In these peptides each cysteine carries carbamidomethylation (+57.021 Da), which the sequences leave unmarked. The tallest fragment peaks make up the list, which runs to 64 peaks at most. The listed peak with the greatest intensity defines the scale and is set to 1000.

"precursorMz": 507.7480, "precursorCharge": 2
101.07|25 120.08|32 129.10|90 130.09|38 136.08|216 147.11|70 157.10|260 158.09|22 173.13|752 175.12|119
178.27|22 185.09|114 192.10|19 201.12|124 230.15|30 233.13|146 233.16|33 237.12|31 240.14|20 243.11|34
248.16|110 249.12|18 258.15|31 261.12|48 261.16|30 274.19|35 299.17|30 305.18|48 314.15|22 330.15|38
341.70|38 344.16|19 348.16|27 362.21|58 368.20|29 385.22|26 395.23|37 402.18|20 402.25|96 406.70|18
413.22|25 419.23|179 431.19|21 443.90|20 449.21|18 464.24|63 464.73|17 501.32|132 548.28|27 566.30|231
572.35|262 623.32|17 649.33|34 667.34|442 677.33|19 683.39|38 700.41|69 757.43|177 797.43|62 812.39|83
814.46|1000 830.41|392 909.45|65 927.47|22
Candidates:
#1 SPYTFGGGTK, 99%
PTMs: none
Theoretical neutral mass: 1013.4818 Da
Explained intensity: 46%
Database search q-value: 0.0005
Precursor neutral mass: 1013.481 Da
Stretches of unproven order: none
Explained peaks:
y7	667.34
y8	830.41
a2	157.10
y6	566.30
imm Y	136.08
y5	419.23
internal PY-CO	233.13
b2	185.09
y2	248.16
y1-H2O	129.10
y8-H2O	812.39
y1	147.11
y9-H2O	909.45
y9²⁺	464.24
y4	362.21
y3	305.18
internal PY	261.12
y1-NH3	130.09
b3-H2O	330.15
y7-H2O	649.33
imm F	120.08
y2-H2O	230.15
b3	348.16
y6-H2O	548.28
y9	927.47
b4-H2O	431.19
internal TF	249.12
y8-H2O²⁺	406.70
b4	449.21

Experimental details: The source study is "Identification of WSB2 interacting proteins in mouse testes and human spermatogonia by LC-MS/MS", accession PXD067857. The study covers Homo sapiens and Mus musculus. Recorded for this sample: material: testis lysate; treatment: anti-WSB2 pull-down. Protease used: trypsin. The instrument used was Orbitrap Fusion Lumos. Where isotope peaks gave a fragment's charge, it was converted to its singly charged m/z.